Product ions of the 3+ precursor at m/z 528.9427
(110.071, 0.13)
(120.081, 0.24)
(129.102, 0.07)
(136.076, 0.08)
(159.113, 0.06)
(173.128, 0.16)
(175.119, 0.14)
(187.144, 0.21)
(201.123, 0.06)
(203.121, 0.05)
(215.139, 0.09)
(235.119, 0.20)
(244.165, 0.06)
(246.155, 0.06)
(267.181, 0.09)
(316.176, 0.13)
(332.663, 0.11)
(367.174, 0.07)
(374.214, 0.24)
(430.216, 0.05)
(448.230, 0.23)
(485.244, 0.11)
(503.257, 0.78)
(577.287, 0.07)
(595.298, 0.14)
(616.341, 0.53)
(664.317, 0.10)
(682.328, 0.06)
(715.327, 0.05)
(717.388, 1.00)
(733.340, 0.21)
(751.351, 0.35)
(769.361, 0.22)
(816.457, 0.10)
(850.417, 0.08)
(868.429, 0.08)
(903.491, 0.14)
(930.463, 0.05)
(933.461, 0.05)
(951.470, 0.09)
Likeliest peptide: HPVNFSSVTLEQAR (near certain)
Elemental formula: C69H109N21O22
Source protein: Ubiquitin-like modifier-activating enzyme ATG7 (ATG7, O95352)
Residues: 442-455
Organism: Homo sapiens
Interpreted peaks:
(110.071, 0.13) imm. H
(120.081, 0.24) imm. F
(129.102, 0.07) ?
(136.076, 0.08) ?
(159.113, 0.06) ?
(173.128, 0.16) int VT-CO
(175.119, 0.14) y1
(187.144, 0.21) int TL-CO
(201.123, 0.06) int VT
(203.121, 0.05) ?
(215.139, 0.09) int TL
(235.119, 0.20) b2
(244.165, 0.06) ?
(246.155, 0.06) y2
(267.181, 0.09) ?
(316.176, 0.13) b3-H2O
(332.663, 0.11) b6-H2O 2+
(367.174, 0.07) ?
(374.214, 0.24) y3
(430.216, 0.05) b4-H2O
(448.230, 0.23) b4
(485.244, 0.11) b9 2+
(503.257, 0.78) y4
(577.287, 0.07) b5-H2O
(595.298, 0.14) b5
(616.341, 0.53) y5
(664.317, 0.10) b6-H2O
(682.328, 0.06) b6
(715.327, 0.05) ?
(717.388, 1.00) y6
(733.340, 0.21) ?
(751.351, 0.35) b7-H2O
(769.361, 0.22) b7
(816.457, 0.10) y7
(850.417, 0.08) b8-H2O
(868.429, 0.08) b8
(903.491, 0.14) y8
(930.463, 0.05) ?
(933.461, 0.05) ?
(951.470, 0.09) b9-H2O

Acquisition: Taxon: Homo sapiens. The technique used to fragment the peptides was HCD.